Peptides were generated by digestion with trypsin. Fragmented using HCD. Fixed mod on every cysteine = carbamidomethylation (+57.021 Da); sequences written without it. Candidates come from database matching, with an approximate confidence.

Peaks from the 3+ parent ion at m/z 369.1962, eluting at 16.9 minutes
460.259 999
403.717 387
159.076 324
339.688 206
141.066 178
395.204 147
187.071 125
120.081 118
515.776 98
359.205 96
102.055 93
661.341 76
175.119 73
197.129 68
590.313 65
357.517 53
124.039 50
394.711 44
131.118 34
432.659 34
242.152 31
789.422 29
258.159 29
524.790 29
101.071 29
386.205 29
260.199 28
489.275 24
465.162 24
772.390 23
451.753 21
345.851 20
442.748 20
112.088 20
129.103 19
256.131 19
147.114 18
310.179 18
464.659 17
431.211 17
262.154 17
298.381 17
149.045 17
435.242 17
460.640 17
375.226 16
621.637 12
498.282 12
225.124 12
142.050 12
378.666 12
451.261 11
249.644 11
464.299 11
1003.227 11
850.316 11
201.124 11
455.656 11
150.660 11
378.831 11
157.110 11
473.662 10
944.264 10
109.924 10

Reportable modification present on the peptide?
No, there is none to report.

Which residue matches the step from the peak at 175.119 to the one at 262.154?
The match is serine (S): gap 87.035, residue mass 87.032.

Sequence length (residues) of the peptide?
It has 9 residues.

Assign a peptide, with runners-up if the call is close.
GELQYRPSR
Estimated confidence: 99%
Alternatives: none close

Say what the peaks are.
460.259 y(7)++, 403.717 y(6)++, 159.076 a(2), 339.688 y(5)++, 395.204 y(6)-NH3++, 187.071 b(2), 515.776 y(8)-H2O++, 359.205 y(3), 102.055 imm(E), 661.341 y(5)-NH3, 175.119 y(1), 394.711 y(6)-H2O++, 242.152 internal LQ, 258.159 y(4)++, 101.071 imm(Q), 112.088 imm(R-NH3), 262.154 y(2), 498.282 y(4)-NH3, 249.644 y(4)-NH3++, 157.110 y(1)-H2O

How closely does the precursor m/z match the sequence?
-0.8 ppm, based on a calculated m/z of 369.1965.

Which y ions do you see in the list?
y1, y2, y3, y4, y5, y6 and y7.

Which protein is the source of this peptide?
TBC1 domain family member 10B (TBC1D10B, Q4KMP7), residues 626 to 634.